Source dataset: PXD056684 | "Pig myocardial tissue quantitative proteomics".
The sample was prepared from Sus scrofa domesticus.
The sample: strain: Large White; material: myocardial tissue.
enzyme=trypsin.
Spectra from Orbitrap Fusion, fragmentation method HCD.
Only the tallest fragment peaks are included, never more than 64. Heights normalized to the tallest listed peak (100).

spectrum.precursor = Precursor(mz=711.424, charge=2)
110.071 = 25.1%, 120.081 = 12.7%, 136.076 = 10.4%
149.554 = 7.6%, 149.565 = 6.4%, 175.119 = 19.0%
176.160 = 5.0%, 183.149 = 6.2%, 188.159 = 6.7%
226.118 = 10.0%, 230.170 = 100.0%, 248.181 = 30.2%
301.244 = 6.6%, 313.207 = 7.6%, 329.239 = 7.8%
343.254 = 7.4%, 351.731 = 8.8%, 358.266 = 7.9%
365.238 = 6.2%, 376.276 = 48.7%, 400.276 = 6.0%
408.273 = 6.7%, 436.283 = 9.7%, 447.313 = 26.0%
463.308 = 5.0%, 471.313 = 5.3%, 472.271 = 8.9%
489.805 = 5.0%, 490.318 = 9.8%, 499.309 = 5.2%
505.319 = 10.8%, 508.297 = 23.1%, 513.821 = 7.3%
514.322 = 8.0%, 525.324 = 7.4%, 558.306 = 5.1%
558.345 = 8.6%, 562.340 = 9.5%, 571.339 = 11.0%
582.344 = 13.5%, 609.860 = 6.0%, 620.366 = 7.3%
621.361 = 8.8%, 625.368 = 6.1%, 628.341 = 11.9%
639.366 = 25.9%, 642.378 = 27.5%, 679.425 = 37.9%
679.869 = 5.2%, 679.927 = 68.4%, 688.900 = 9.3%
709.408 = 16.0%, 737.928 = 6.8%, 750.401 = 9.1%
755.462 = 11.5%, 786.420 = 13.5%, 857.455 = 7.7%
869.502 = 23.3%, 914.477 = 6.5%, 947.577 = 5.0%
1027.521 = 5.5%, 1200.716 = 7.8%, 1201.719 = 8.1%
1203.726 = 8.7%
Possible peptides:
1. (tmt)-LQLEFDAK(tmt), highly likely
Modifications: a TMT 6/10/11-plex tag on the N-terminus and a TMT 6/10/11-plex tag on K8
Elemental formula: C60[13C]8H110N12[15N]2O18
Calculated mass: 1420.8332 Da
Intensity explained: 27%
Backbone bonds with an ion: 6 of 7
Precursor neutral mass: 1420.833 Da
Stretches of unproven order: L3-E4
Fragment ions:
230.170 whole tag
376.276 y1
447.313 y2
709.408 y4
120.081 Imm-F
562.340 y3
358.266 y1-18
343.254 b1
471.313 b2
Probable second peptide in the scan: (tmt)-LEEAGGATSVQIEMNK(tmt), charge 3, m/z 712.38; its peaks: y2 490.318, y3 621.361, y4 750.401, b6 786.420, b7 857.455